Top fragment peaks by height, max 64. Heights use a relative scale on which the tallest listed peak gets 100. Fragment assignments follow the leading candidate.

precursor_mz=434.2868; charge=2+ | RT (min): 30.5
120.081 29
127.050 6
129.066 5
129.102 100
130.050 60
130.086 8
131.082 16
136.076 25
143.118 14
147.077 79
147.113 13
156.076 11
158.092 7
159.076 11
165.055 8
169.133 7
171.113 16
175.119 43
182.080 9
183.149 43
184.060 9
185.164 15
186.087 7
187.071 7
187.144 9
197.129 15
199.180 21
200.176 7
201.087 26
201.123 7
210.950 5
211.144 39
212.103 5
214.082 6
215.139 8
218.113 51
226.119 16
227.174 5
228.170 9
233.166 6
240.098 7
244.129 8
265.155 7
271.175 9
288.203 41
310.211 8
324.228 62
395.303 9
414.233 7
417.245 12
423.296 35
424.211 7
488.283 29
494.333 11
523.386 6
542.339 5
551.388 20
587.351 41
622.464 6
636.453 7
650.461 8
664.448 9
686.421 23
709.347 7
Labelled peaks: 147.077 = y1, 218.113 = y2, 228.170 = b2, 551.388 = b5, 650.461 = b6, 129.066 = y1-H2O, 130.050 = y1-NH3, 201.087 = y2-NH3, 211.144 = b2-NH3, 200.176 = a2, 622.464 = a6, 310.211 = int. VPI, 324.228 = int. PIL, 423.296 = int. VPIL, 494.333 = int. PILVA
Best match: KVPILVAQ (highly likely)
Modified residues: none; Chemical formula: C41H74N10O10; Monoisotopic mass: 866.5589 Da; Bond coverage: 4 of 7; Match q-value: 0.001; From protein: Prostaglandin E synthase 2 (Ptges2, Q8BWM0); Stretches of unproven order: K1-V2, P3-L5

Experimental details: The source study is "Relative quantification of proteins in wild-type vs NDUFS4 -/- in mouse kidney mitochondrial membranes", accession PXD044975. In terms of species, the sample is from Mus musculus. The study examines how loss of complex I subunit NDUFS4, in a mouse model of Leigh syndrome, affects complex I structure, assembly and function. This dataset gives label-free relative quantification of proteins in kidney mitochondrial membranes from wild-type and ndufs4 knockout littermates, with repeated injections of one sample per genotype. Sample details: material: kidney mitochondrial membranes; genotype: Ndufs4 knockout (-/-); health: Leigh syndrome model; time: age 4-5 weeks. For digestion, trypsin was used. MS/MS on Q Exactive HF, fragmentation by HCD.